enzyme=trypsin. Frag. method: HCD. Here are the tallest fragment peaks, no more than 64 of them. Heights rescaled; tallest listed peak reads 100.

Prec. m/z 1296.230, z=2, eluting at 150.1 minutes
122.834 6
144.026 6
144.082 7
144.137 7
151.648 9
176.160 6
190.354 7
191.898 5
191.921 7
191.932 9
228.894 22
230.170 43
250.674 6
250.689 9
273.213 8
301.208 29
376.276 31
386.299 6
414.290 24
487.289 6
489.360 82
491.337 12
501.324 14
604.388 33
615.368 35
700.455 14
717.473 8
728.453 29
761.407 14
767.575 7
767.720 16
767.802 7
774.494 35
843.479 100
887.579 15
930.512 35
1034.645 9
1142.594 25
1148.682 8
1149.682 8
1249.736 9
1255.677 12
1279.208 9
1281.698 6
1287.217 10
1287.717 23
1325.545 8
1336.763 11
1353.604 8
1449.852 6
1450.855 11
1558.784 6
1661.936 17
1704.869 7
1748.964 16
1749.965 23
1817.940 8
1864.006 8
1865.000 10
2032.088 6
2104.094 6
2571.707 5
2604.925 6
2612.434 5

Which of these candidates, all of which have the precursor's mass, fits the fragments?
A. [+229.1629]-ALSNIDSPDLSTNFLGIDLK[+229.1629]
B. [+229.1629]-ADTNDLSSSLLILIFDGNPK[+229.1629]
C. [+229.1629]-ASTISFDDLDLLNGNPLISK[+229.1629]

It's A: [+229.1629]-ALSNIDSPDLSTNFLGIDLK[+229.1629]. In terms of matched b and y ions, the counts are 25 for A, 2 for B and 2 for C.

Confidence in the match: 99%
Annotation:
| m/z | ion |
|---|---|
| 376.276 | y1 |
| 489.360 | y2 |
| 604.388 | y3 |
| 717.473 | y4 |
| 774.494 | y5 |
| 887.579 | y6 |
| 1034.645 | y7 |
| 1148.682 | y8 |
| 1249.736 | y9 |
| 1336.763 | y10 |
| 1449.852 | y11 |
| 1661.936 | y13 |
| 1748.964 | y14 |
| 1864.006 | y15 |
| 301.208 | b1 |
| 414.290 | b2 |
| 501.324 | b3 |
| 615.368 | b4 |
| 728.453 | b5 |
| 843.479 | b6 |
| 930.512 | b7 |
| 1142.594 | b9 |
| 1255.677 | b10 |
| 1704.869 | b14 |
| 1817.940 | b15 |
| 273.213 | a1 |
| 386.299 | a2 |
| 700.455 | a5 |
| 1287.217 | prec-H2O 2+ |
| 1287.717 | prec-NH3 2+ |
| 230.170 | whole tag |
| 1149.682 | y8 iso1 |
| 1450.855 | y11 iso1 |
| 1749.965 | y14 iso1 |
| 1865.000 | y15 iso1 |